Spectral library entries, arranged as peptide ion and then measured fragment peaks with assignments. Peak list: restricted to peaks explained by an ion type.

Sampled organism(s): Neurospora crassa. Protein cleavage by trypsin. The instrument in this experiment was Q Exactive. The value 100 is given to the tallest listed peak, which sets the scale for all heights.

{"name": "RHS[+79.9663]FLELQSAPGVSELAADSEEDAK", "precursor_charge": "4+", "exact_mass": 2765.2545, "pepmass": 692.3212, "peak_mz": [101.072,102.056,110.072,112.087,120.081,129.103,130.087,147.113,201.124,218.151,226.119,254.150,294.168,333.179,341.185,425.686,546.266,580.764,616.283,653.344,678.290,752.378,793.328,850.369,851.388,864.353,935.389,1231.560,1249.549], "intensity": [12,27,60,7,100,64,10,17,30,16,10,17,4,13,7,10,10,14,17,8,15,8,11,11,8,20,17,7,7], "ann": ["Q immonium","E immonium","H immonium","R-NH3 immonium","F immonium","y1-H2O","y1-NH3","y1","y2-NH3","y2","internal APG","internal PGV","b2","y3","internal PGVS","b6^2","b8^2","b9-H2O^2","b10-H2O^2","b12-H3PO4^2","y6","b6-H3PO4","y7","b6","b15-NH3^2","y8","y9","b10-H2O","b10"]}
Conf.: 0.95